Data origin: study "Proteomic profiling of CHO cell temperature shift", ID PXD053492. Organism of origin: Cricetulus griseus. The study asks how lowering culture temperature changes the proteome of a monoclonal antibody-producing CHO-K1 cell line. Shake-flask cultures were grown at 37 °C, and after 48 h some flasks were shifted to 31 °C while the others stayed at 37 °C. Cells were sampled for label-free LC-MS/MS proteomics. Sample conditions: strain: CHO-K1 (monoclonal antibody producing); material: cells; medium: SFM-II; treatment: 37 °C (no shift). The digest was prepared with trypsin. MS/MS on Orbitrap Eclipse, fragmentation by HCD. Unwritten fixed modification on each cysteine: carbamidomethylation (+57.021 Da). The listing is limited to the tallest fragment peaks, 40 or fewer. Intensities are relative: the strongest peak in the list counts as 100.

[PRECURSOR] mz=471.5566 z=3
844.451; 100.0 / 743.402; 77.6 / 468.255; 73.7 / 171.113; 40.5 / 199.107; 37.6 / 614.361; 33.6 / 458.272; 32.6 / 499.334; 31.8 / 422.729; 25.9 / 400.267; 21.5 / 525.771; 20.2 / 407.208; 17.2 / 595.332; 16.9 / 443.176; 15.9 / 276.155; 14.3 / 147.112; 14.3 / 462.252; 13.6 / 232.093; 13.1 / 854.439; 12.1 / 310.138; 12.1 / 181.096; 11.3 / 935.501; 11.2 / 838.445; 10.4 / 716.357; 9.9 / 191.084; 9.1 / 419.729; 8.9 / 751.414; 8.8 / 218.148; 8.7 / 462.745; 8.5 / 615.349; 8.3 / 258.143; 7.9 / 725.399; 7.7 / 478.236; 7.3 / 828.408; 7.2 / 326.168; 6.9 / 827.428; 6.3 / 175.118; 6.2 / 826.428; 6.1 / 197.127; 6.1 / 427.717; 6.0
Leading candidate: SGSMDPSGVHPSVR
Certainty: confident, 99%
Other possibilities: none
Elemental formula: C57H93N19O21S | Error: -2.4 ppm | Backbone bonds with an ion: 8 of 13 | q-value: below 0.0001 | Protein: KH domain-containing, RNA-binding, signal transduction-associated protein 1 (Khdrbs1, G3H953) | Protein positions: 18-31 | Species: Cricetulus griseus | Measured neutral mass: 1411.648 Da | Order not fixed by the main ion series: S1-S3, G8-V9, P11-V13
Explained peaks:
175.12 y1
458.27 y4
595.33 y5
751.41 y7
838.45 y8
419.73 y8++
935.50 y9
468.26 y9++
525.77 y10++
232.09 b3
478.24 internal PSGVH